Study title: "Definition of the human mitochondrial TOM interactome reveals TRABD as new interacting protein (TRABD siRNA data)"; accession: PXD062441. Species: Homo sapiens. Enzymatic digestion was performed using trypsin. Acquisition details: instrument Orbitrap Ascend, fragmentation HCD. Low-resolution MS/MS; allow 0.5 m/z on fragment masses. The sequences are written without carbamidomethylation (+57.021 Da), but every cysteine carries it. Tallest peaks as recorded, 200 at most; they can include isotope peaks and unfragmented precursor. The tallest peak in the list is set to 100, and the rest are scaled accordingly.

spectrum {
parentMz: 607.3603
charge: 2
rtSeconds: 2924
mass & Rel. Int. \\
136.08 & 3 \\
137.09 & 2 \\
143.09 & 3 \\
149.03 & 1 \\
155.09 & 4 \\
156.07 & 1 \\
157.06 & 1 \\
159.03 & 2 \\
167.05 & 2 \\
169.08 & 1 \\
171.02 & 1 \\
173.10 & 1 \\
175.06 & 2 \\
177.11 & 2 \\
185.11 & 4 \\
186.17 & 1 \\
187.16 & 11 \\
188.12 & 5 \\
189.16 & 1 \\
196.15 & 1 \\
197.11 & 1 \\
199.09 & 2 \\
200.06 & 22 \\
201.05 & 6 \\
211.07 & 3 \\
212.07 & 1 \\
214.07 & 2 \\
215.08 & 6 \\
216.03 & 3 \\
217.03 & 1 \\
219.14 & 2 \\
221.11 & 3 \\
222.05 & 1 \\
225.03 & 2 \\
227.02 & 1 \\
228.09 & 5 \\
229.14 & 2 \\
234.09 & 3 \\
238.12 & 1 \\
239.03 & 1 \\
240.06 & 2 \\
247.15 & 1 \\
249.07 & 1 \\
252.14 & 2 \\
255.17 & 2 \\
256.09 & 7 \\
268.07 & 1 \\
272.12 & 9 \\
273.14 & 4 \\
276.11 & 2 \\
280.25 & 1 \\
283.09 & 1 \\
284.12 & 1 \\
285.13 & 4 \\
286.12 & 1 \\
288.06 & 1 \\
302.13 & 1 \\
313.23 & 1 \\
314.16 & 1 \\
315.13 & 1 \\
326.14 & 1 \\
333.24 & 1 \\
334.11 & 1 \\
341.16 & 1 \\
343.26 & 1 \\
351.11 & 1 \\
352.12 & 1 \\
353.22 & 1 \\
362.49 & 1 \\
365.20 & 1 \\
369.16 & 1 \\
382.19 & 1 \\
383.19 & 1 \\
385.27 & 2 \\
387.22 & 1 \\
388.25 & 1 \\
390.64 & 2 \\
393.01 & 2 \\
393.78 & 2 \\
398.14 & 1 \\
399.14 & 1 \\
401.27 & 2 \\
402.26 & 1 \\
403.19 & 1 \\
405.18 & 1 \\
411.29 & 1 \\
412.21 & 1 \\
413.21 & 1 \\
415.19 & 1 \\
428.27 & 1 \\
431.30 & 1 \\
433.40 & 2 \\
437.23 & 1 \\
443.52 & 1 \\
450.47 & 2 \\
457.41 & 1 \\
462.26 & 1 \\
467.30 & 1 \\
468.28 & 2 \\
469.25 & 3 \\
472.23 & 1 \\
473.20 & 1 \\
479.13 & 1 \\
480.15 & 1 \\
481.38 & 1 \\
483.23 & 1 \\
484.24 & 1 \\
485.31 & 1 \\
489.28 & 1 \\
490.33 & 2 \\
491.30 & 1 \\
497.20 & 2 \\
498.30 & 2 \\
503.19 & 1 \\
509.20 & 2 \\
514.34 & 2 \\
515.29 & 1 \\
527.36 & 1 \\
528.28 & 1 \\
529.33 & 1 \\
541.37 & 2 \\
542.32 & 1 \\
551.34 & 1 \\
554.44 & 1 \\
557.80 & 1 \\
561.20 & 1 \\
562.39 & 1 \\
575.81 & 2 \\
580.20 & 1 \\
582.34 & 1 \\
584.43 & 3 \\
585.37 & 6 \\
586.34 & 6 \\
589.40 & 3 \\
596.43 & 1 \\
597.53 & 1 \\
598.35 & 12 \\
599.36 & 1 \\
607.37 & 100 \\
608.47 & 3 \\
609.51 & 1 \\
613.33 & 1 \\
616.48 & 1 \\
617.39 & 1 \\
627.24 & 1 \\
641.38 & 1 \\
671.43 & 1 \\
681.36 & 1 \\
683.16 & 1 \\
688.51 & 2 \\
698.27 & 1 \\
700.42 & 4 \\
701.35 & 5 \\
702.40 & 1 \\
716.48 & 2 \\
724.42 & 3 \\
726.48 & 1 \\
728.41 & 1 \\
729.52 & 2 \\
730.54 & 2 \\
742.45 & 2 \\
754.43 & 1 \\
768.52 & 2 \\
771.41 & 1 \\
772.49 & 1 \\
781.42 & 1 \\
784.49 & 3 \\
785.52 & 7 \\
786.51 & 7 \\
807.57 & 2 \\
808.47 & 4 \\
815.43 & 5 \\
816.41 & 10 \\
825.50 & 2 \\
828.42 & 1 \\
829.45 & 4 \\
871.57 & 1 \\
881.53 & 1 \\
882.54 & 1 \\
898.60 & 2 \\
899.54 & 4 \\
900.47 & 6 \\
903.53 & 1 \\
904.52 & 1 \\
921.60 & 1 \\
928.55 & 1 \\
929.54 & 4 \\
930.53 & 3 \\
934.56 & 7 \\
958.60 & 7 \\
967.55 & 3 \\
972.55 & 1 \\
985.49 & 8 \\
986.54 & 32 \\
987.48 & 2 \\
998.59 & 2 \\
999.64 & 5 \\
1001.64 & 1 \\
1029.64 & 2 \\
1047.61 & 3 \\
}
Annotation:
185.11: y1 +R(+10)
256.09: y2 +A
385.27: y3 +E
498.30: y4 +L
724.42: y6 +PE
934.56: y8 +PI
1047.61: y9 +I
280.25: b2 +R(+10)I
490.33: b4 +PI
716.48: b6 +PE
829.45: b7 +L
958.60: b8 +E
598.35: parent-18^2
Best candidate: R(+10)IPIPELEAR(+10)
ID confidence: likely, 75%